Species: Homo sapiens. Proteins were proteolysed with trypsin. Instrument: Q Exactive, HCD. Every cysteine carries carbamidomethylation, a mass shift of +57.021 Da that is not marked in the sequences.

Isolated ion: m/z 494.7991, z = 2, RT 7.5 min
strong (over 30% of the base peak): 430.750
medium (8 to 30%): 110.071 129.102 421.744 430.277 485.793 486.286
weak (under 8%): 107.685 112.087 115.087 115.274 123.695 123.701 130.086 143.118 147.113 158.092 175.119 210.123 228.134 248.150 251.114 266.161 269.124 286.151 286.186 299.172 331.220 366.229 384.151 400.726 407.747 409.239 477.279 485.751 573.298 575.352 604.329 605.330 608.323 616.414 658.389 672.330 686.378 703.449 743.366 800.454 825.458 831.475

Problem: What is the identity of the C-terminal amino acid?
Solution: Lysine [K].

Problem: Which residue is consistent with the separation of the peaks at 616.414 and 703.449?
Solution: The match is serine (S): gap 87.035, residue mass 87.032.

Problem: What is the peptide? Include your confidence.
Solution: ERSSLLRK (almost certain)

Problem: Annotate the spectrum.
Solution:
R-NH3 immonium 112.087
y1-H2O 129.102
y1-NH3 130.086
y1 147.113
b2-NH3 269.124
b2 286.151
y2-NH3 286.186
b7(2+) 421.744
y7(2+) 430.277
parent-H2O(2+) 485.793
parent-NH3(2+) 486.286
b5 573.298
y5 616.414
a6 658.389
b6 686.378
y6 703.449
b7-NH3 825.458

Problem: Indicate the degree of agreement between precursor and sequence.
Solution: Error in ppm: +1.1 (calculated m/z 494.7985).

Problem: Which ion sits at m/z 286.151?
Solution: What appears at m/z 286.151 is b2, namely the first 2 residues (ER), charge 1+.

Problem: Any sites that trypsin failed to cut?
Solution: n = 2; after R2 and R7.

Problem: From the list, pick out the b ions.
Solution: b2, b5, b6 and b7.